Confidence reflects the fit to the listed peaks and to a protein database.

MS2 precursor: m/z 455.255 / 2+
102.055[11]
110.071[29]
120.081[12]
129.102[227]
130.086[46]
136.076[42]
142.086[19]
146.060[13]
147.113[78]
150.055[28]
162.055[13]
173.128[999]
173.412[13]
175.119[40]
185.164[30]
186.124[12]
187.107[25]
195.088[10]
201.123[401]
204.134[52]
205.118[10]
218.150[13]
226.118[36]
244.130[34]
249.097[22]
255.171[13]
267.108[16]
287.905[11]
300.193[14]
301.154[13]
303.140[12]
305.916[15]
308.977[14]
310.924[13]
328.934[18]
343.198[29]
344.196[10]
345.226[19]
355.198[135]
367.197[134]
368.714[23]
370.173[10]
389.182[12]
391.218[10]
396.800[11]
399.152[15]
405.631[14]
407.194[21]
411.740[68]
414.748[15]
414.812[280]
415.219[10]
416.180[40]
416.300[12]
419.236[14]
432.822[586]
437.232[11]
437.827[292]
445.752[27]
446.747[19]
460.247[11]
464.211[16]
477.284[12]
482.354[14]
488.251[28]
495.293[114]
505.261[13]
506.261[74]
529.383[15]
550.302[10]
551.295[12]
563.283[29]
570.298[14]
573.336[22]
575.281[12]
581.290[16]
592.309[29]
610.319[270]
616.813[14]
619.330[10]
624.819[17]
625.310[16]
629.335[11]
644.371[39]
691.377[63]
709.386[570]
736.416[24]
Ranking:
- SLVDKYGK (99%)
Mods: none
Chemical formula: C41H68N10O13
Backbone bonds with an ion: 7 of 7
Protein: DUF2291 domain-containing protein (WMQ36_02010, A0ABV1D1X2)
Protein positions: 80-87
Species: Enterocloster hominis
Fragment annotation:
173.128 a(2)
709.386 y(6)
201.123 b(2)
610.319 y(5)
129.102 y(1)-H2O
355.198 y(6)^2+
367.197 y(3)
495.293 y(4)
147.113 y(1)
506.261 internal-VDKY
411.740 y(7)^2+
691.377 y(6)-H2O
204.134 y(2)
130.086 y(1)-NH3
136.076 immonium Y
244.130 internal-DK
343.198 internal-VDK
592.309 y(5)-H2O
187.107 y(2)-NH3
407.194 internal-DKY
446.747 parent-NH3^2+
464.211 internal-DKYG
300.193 b(3)
477.284 y(4)-H2O
186.124 y(2)-H2O
415.219 b(4)

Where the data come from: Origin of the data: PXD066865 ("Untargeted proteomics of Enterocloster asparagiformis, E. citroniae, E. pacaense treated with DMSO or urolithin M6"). Sample details: material: cell lysate; treatment: vehicle (DMSO); time: 4 h. Digested with trypsin. Note that the instrument was Orbitrap Fusion.